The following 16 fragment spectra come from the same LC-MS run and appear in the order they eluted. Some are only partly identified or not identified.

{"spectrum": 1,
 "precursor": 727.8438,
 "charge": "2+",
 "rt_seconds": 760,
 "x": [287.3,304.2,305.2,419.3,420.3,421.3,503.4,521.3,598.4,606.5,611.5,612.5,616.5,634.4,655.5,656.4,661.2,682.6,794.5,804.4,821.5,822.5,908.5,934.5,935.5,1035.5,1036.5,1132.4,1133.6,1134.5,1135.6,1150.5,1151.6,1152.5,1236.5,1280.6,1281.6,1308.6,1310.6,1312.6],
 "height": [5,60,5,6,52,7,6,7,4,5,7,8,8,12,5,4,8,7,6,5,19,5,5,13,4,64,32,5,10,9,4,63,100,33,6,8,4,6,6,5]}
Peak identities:
m/z 304.2: y2 +ER
m/z 419.3: y3 +D
m/z 661.2: y5 +NQ
m/z 821.5: y6 +C[+57.0215]
m/z 934.5: y7 +I
m/z 1035.5: y8 +T
m/z 420.3: b1 +[+304.2054]-D
m/z 521.3: b2 +T
m/z 634.4: b3 +I
m/z 794.5: b4 +C[+57.0215]
m/z 908.5: b5 +N
m/z 1151.6: b7 +QD
m/z 1280.6: b8 +E
m/z 287.3: y2-17
m/z 804.4: y6-17
m/z 503.4: b2-18
m/z 616.5: b3-18
m/z 1133.6: b7-18
m/z 606.5: a3
m/z 421.3: b1 isotope
m/z 822.5: y6 isotope
m/z 935.5: y7 isotope
m/z 1152.5: b7 isotope
m/z 1281.6: b8 isotope
Peptide: [+304.2054]-DTIC[+57.0215]NQDER - 99%
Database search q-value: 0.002
Residues whose order the peaks leave open: none

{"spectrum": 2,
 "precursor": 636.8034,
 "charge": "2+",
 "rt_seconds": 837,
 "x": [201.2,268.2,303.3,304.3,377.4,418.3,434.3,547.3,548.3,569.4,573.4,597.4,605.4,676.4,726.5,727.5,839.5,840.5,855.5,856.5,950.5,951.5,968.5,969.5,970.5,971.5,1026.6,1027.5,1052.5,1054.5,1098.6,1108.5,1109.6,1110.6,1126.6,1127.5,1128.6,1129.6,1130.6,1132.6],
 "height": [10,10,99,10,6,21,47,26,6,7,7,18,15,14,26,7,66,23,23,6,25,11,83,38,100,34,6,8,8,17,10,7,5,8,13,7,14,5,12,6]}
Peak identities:
m/z 303.3: y3 +GAR
m/z 418.3: y4 +D
m/z 547.3: y5 +E
m/z 676.4: y6 +E
m/z 839.5: y7 +Y
m/z 434.3: b1 +[+304.2054]-E
m/z 597.4: b2 +Y
m/z 726.5: b3 +E
m/z 855.5: b4 +E
m/z 970.5: b5 +D
m/z 1027.5: b6 +G
m/z 1098.6: b7 +A
m/z 569.4: a2
m/z 548.3: y5 isotope
m/z 727.5: b3 isotope
m/z 840.5: y7 isotope
m/z 856.5: b4 isotope
m/z 971.5: b5 isotope
Peptide: [+304.2054]-EYEEDGAR - 99%
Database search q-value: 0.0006
Residues whose order the peaks leave open: none

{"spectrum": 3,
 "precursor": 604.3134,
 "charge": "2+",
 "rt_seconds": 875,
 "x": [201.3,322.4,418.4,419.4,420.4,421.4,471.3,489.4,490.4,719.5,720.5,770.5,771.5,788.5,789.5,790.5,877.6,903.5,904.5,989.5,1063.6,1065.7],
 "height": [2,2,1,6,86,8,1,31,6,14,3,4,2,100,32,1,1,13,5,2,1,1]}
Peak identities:
m/z 489.4: y5
m/z 788.5: y8 +PSD
m/z 420.4: b1 +[+304.2054]-D
m/z 719.5: b4 +PSD
m/z 790.5: b5 +A
m/z 877.6: b6 +S
m/z 770.5: y8-18
m/z 421.4: b1 isotope
m/z 490.4: y5 isotope
m/z 720.5: b4 isotope
m/z 789.5: y8 isotope
Peptide: [+304.2054]-DPSDASVGR - 99%
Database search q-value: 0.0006
Residues whose order the peaks leave open: P2-D4, V7-R9

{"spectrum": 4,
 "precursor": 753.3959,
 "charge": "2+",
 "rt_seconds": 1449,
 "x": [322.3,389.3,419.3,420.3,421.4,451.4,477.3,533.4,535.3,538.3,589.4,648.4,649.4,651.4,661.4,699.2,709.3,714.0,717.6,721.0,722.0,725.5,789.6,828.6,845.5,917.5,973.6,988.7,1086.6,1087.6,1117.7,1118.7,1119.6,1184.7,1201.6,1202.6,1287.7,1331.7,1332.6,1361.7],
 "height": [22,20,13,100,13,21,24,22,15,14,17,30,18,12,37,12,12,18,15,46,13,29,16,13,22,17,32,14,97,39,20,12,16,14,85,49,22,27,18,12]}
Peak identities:
m/z 389.3: y3 +VDR
m/z 589.4: y5 +AE
m/z 845.5: y7 +QQ
m/z 973.6: y8 +Q
m/z 1086.6: y9 +L
m/z 420.3: b1 +[+304.2054]-D
m/z 533.4: b2 +L
m/z 661.4: b3 +Q
m/z 789.6: b4 +Q
m/z 917.5: b5 +Q
m/z 988.7: b6 +A
m/z 1117.7: b7 +E
m/z 1331.7: b9 +VD
m/z 421.4: b1 isotope
m/z 1087.6: y9 isotope
m/z 1118.7: b7 isotope
m/z 1332.6: b9 isotope
Peptide: [+304.2054]-DLQQQAEVDR - 99%
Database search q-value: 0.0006
Residues whose order the peaks leave open: V8-D9

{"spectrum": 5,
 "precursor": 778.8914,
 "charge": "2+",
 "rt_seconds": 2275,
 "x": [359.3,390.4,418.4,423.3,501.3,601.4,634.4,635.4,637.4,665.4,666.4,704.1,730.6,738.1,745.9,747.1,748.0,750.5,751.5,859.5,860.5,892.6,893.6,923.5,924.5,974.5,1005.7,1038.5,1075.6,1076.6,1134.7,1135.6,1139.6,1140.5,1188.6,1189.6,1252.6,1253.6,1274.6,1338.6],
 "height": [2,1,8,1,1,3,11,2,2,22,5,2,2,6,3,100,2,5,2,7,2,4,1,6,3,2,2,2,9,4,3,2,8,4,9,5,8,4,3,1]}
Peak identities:
m/z 423.3: y3 +M[+15.9949]TR
m/z 665.4: y5 +IE
m/z 923.5: y7 +EE
m/z 1139.6: y9 +TD
m/z 418.4: b1 +[+304.2054]-L
m/z 634.4: b3 +TD
m/z 892.6: b5 +EE
m/z 1005.7: b6 +I
m/z 1134.7: b7 +E
m/z 390.4: a1
m/z 635.4: b3 isotope
m/z 666.4: y5 isotope
m/z 893.6: b5 isotope
m/z 924.5: y7 isotope
m/z 1135.6: b7 isotope
m/z 1140.5: y9 isotope
Peptide: [+304.2054]-LTDEEIEM[+15.9949]TR - 99%
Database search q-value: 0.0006
Residues whose order the peaks leave open: T2-D3, M8-R10

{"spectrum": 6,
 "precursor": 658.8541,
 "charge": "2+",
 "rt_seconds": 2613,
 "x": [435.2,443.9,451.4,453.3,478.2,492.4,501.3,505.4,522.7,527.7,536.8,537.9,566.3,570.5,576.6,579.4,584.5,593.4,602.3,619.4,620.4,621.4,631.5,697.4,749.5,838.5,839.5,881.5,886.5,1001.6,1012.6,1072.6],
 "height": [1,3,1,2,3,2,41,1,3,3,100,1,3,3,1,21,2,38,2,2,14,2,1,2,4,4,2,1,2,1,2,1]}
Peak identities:
m/z 620.4: b3 +[+304.2054]-SID
m/z 749.5: b4 +E
m/z 886.5: b5 +H
m/z 443.9: b5^2
m/z 1001.6: b6 +D
m/z 501.3: b6^2
m/z 1072.6: b7 +A
m/z 536.8: b7^2
m/z 593.4: b8^2 +I
m/z 621.4: b3 isotope
Peptide: [+304.2054]-SIDEHDAII - 99%
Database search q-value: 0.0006
Residues whose order the peaks leave open: S1-D3

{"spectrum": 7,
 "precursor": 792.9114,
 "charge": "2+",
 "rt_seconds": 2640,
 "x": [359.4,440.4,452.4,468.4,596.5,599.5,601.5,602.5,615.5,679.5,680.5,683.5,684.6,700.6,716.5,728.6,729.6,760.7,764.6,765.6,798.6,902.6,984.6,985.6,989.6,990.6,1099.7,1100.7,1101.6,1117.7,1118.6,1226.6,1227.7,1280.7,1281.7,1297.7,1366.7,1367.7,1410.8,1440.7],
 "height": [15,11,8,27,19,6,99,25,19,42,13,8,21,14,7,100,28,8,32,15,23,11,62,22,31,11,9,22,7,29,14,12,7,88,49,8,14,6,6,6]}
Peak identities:
m/z 359.4: y3 +ALR
m/z 601.5: y5 +LE
m/z 716.5: y6 +D
m/z 902.6: y8 +DA
m/z 989.6: y9 +S
m/z 1117.7: y10 +Q
m/z 468.4: b1 +[+304.2054]-Y
m/z 596.5: b2 +Q
m/z 683.5: b3 +S
m/z 798.6: b4 +D
m/z 984.6: b6 +AD
m/z 1226.6: b8 +LE
m/z 1297.7: b9 +A
m/z 1410.8: b10 +L
m/z 1099.7: y10-18
m/z 1100.7: y10-17
m/z 1280.7: b9-17
m/z 440.4: a1
m/z 602.5: y5 isotope
m/z 985.6: b6 isotope
m/z 990.6: y9 isotope
m/z 1101.6: y10-17 isotope
m/z 1118.6: y10 isotope
m/z 1227.7: b8 isotope
m/z 1281.7: b9-17 isotope
Peptide: [+304.2054]-YQSDADLEALR - 99%
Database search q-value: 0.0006
Residues whose order the peaks leave open: L7-E8

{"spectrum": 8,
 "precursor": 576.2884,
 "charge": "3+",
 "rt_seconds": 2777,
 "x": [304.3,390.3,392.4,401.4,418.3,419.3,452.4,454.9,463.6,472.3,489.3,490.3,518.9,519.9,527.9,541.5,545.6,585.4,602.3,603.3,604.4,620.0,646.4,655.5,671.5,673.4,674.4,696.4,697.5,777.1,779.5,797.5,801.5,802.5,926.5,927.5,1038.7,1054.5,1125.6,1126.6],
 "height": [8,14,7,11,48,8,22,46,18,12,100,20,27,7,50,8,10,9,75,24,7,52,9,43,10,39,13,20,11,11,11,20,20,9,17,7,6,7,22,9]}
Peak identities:
m/z 304.3: y2 +ER
m/z 418.3: y3 +N
m/z 489.3: y4 +A
m/z 602.3: y5 +L
m/z 673.4: y6 +A
m/z 801.5: y7 +Q
m/z 401.4: y7^2
m/z 452.4: b1 +[+304.2054]-F
m/z 696.4: b3 +DE
m/z 797.5: b4 +T
m/z 926.5: b5 +E
m/z 1054.5: b6 +Q
m/z 527.9: b6^2
m/z 1125.6: b7 +A
m/z 620.0: b8^2 +L
m/z 655.5: b9^2 +A
m/z 777.1: b11^2 +NE
m/z 472.3: y4-17
m/z 585.4: y5-17
m/z 392.4: y7-18^2
m/z 779.5: b4-18
m/z 518.9: b6-18^2
m/z 646.4: b9-18^2
m/z 419.3: y3 isotope
m/z 490.3: y4 isotope
m/z 603.3: y5 isotope
m/z 674.4: y6 isotope
m/z 697.5: b3 isotope
m/z 802.5: y7 isotope
m/z 927.5: b5 isotope
m/z 1126.6: b7 isotope
Peptide: [+304.2054]-FDETEQALANER - 99%
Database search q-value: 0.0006
Residues whose order the peaks leave open: D2-E3

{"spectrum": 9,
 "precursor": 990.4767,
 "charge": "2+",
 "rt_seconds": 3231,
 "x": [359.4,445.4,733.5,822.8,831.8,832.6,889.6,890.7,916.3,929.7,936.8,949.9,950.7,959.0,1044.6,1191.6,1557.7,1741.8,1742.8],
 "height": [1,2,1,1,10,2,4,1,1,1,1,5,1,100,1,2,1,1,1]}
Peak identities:
m/z 359.4: y3 +AIR
m/z 733.5: y7
m/z 889.6: y8 +R
m/z 831.8: y16^2
m/z 445.4: a4
m/z 890.7: y8 isotope
Peptide: [+42.0106]-M[+15.9949]EGPLSVFGDRSTGEAIR - 60%

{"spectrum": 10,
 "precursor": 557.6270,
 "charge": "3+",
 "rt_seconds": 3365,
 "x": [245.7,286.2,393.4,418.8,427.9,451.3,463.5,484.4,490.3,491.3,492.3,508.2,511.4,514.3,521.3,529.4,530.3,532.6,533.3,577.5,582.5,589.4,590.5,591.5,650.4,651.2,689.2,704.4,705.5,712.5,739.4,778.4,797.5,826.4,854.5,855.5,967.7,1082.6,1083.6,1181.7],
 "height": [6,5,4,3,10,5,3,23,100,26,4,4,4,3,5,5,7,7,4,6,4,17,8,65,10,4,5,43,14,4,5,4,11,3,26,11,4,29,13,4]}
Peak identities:
m/z 393.4: y3 +AFR
m/z 490.3: y4 +P
m/z 245.7: y4^2
m/z 589.4: y5 +V
m/z 704.4: y6 +D
m/z 511.4: y9^2 +FGL
m/z 650.4: b3 +[+304.2054]-TED
m/z 797.5: b4 +F
m/z 854.5: b5 +G
m/z 427.9: b5^2
m/z 967.7: b6 +L
m/z 484.4: b6^2
m/z 1082.6: b7 +D
m/z 1181.7: b8 +V
m/z 591.5: b8^2
m/z 582.5: b8-18^2
m/z 491.3: y4 isotope
m/z 590.5: y5 isotope
m/z 651.2: b3 isotope
m/z 705.5: y6 isotope
m/z 855.5: b5 isotope
m/z 1083.6: b7 isotope
Peptide: [+304.2054]-TEDFGLDVPAFR - 99%
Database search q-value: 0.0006
Residues whose order the peaks leave open: T1-D3, A10-R12

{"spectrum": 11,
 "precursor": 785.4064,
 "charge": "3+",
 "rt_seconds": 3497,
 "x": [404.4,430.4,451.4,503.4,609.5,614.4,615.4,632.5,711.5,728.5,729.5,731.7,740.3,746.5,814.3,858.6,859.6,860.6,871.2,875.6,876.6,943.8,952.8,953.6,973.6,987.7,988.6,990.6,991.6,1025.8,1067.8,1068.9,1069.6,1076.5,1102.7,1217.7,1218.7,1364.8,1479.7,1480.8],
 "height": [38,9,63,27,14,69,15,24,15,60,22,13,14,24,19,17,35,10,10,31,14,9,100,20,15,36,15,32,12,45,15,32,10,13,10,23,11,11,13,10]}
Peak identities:
m/z 451.4: y1 +K[+304.2054]
m/z 614.4: y2 +Y
m/z 728.5: y3 +N
m/z 875.6: y4 +F
m/z 990.6: y5 +D
m/z 404.4: b1 +[+304.2054]-V
m/z 503.4: b2 +V
m/z 632.5: b3 +E
m/z 746.5: b4 +N
m/z 859.6: b5 +L
m/z 430.4: b5^2
m/z 987.7: b6 +Q
m/z 1102.7: b7 +D
m/z 1217.7: b8 +D
m/z 609.5: b8^2
m/z 1364.8: b9 +F
m/z 1479.7: b10 +D
m/z 814.3: b11^2 +F
m/z 871.2: b12^2 +N
m/z 952.8: b13^2 +Y
m/z 711.5: y3-17
m/z 858.6: y4-17
m/z 973.6: y5-17
m/z 731.7: b10-18^2
m/z 943.8: b13-18^2
m/z 615.4: y2 isotope
m/z 860.6: b5 isotope
m/z 876.6: y4 isotope
m/z 988.6: b6 isotope
m/z 991.6: y5 isotope
m/z 1218.7: b8 isotope
m/z 1480.8: b10 isotope
Peptide: [+304.2054]-VVENLQDDFDFNYK[+304.2054] - 99%
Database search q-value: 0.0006
Residues whose order the peaks leave open: none

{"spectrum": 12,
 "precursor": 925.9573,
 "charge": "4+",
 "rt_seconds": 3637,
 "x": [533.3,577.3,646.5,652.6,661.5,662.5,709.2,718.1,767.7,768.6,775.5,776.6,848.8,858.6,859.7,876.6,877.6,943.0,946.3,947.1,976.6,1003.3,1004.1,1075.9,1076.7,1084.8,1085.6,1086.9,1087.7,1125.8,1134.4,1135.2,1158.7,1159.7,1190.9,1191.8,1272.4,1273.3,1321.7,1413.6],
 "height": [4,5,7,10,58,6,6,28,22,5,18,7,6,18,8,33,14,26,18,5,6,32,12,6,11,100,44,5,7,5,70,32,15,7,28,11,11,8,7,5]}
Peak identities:
m/z 1085.6: y9
m/z 946.3: y16^2
m/z 1003.3: y17^2 +N
m/z 1084.8: y18^2 +Y
m/z 1134.4: y19^2 +V
m/z 1190.9: y20^2 +L
m/z 1272.4: y21^2 +Y
m/z 533.3: b2 +[+304.2054]-DL
m/z 646.5: b3 +L
m/z 775.5: b4 +E
m/z 876.6: b5 +T
m/z 1158.7: b8 +PGQ
m/z 1321.7: b9 +Y
m/z 661.5: b9^2
m/z 718.1: b10^2 +L
m/z 767.7: b11^2 +V
m/z 858.6: b5-18
m/z 776.6: b4 isotope
m/z 859.7: b5-18 isotope
m/z 877.6: b5 isotope
m/z 1159.7: b8 isotope
Peptide: [+304.2054]-DLLETPGQYLVYNGDLVEYEADHM[+15.9949]AQLQR - 90%
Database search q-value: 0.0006
Residues whose order the peaks leave open: D1-L2, P6-Q8, G14-E20, A21-R29

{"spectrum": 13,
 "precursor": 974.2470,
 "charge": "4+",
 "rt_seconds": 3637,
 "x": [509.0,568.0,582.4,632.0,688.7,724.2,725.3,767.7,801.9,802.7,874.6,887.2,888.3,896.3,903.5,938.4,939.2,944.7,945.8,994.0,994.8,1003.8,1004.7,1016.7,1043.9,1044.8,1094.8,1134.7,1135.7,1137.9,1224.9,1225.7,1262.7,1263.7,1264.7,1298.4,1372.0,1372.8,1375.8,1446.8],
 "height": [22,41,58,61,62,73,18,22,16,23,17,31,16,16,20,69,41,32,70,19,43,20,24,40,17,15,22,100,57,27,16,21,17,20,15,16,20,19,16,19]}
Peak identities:
m/z 1134.7: y7
m/z 568.0: y7^2
m/z 944.7: y13^2
m/z 994.0: y14^2 +V
m/z 1043.9: y15^2 +V
m/z 1137.9: y17^2 +ST
m/z 1224.9: y19^2 +SS
m/z 903.5: b5
m/z 1016.7: b6 +I
m/z 509.0: b6^2
m/z 1262.7: b8 +M[+15.9949]V
m/z 632.0: b8^2
m/z 1375.8: b9 +L
m/z 688.7: b9^2
m/z 1446.8: b10 +A
m/z 724.2: b10^2
m/z 767.7: b11^2 +S
m/z 896.3: b14-18^2
m/z 945.8: b15-18^2
m/z 1298.4: b21-18^2
m/z 1372.0: b22-18^2
m/z 1263.7: b20^2 or y8-18
m/z 1135.7: y7 isotope
Peptide: [+304.2054]-QQDLNIM[+15.9949]VLASSSTVVM[+15.9949]QDESFPAC[+57.0215]K[+304.2054]IEL - 90%
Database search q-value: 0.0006
Residues whose order the peaks leave open: Q1-N5, M7-V8, S13-T14, M17-F22, P23-L29

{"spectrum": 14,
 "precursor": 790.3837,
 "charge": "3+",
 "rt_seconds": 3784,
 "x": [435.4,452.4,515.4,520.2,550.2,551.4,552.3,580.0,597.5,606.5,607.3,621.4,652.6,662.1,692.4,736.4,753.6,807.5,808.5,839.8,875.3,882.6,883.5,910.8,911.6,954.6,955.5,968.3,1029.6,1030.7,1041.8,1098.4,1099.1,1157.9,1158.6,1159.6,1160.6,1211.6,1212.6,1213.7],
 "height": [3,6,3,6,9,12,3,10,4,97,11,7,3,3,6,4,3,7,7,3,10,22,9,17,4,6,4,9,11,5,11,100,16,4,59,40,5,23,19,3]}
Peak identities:
m/z 435.4: y3 +FIR
m/z 550.2: y4 +D
m/z 621.4: y5 +A
m/z 692.4: y6 +A
m/z 807.5: y7 +D
m/z 954.6: y8 +F
m/z 1211.6: y10 +PC[+57.0215]
m/z 606.5: y10^2
m/z 452.4: b1 +[+304.2054]-F
m/z 551.4: b2 +V
m/z 652.6: b3 +T
m/z 753.6: b4 +T
m/z 882.6: b5 +E
m/z 1029.6: b6 +F
m/z 1158.6: b7 +E
m/z 580.0: b7^2
m/z 875.3: b12^2
m/z 910.8: b13^2 +A
m/z 968.3: b14^2 +D
m/z 1041.8: b15^2 +F
m/z 1098.4: b16^2 +I
m/z 597.5: y10-18^2
m/z 552.3: b2 isotope
m/z 883.5: b5 isotope
m/z 955.5: y8 isotope
m/z 1030.7: b6 isotope
m/z 1159.6: b7 isotope
m/z 1212.6: y10 isotope
Peptide: [+304.2054]-FVTTEFEPC[+57.0215]FDAADFIR - 99%
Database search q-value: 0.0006
Residues whose order the peaks leave open: P8-C9

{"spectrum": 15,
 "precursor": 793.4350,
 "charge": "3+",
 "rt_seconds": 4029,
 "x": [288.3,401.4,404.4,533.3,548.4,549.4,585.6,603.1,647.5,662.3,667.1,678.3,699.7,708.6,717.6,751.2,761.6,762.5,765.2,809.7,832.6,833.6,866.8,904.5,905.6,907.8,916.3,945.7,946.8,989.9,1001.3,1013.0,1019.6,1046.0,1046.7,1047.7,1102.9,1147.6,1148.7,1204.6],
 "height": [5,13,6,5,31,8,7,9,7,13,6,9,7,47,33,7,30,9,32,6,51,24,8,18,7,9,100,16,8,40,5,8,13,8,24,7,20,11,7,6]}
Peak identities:
m/z 288.3: y2 +LR
m/z 401.4: y3 +I
m/z 548.4: y4 +F
m/z 647.5: y5 +V
m/z 761.6: y6 +N
m/z 832.6: y7 +A
m/z 945.7: y8 +L
m/z 1046.7: y9 +T
m/z 404.4: b1 +[+304.2054]-V
m/z 533.3: b2 +E
m/z 662.3: b3 +E
m/z 904.5: b5 +LE
m/z 1019.6: b6 +D
m/z 1147.6: b7 +Q
m/z 1204.6: b8 +G
m/z 603.1: b8^2
m/z 667.1: b9^2 +Q
m/z 717.6: b10^2 +T
m/z 809.7: b12^2 +LA
m/z 866.8: b13^2 +N
m/z 916.3: b14^2 +V
m/z 989.9: b15^2 +F
m/z 1046.0: b16^2 +I
m/z 1102.9: b17^2 +L
m/z 708.6: b10-18^2
m/z 765.2: b11-18^2
m/z 549.4: y4 isotope
m/z 762.5: y6 isotope
m/z 833.6: y7 isotope
m/z 905.6: b5 isotope
m/z 946.8: y8 isotope
m/z 1047.7: y9 isotope
m/z 1148.7: b7 isotope
Peptide: [+304.2054]-VEELEDQGQTLANVFILR - 99%
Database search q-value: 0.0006
Residues whose order the peaks leave open: L4-E5

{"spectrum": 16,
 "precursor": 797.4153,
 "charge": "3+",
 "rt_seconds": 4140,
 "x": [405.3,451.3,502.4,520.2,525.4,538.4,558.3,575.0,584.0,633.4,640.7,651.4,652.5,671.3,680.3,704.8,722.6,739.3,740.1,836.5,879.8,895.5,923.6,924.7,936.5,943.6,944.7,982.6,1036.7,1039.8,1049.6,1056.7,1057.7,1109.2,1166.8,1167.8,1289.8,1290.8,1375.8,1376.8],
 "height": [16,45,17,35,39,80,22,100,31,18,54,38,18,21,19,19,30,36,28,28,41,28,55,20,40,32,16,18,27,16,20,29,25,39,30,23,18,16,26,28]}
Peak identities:
m/z 405.3: y3 +ETR
m/z 520.2: y4 +D
m/z 633.4: y5 +I
m/z 982.6: y8 +SVY
m/z 1166.8: b8
m/z 584.0: b8^2
m/z 640.7: b9^2 +L
m/z 879.8: b13^2
m/z 936.5: b14^2 +I
m/z 502.4: y4-18
m/z 895.5: y7 or b5
m/z 1167.8: b8 isotope
Peptide: [+304.2054]-NLEYAATVLESVYIDETR - 90%
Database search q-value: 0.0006
Residues whose order the peaks leave open: N1-V8, S11-Y13, E16-R18

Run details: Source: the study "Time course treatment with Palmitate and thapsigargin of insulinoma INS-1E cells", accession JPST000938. Sample organism: Rattus rattus. Recorded for this sample: material: INS-1E insulinoma cells; strain: INS-1E. enzyme=trypsin. The spectra come from LTQ Orbitrap Velos, and fragmentation was by CID. MS2 resolution: low (0.5 m/z tolerance).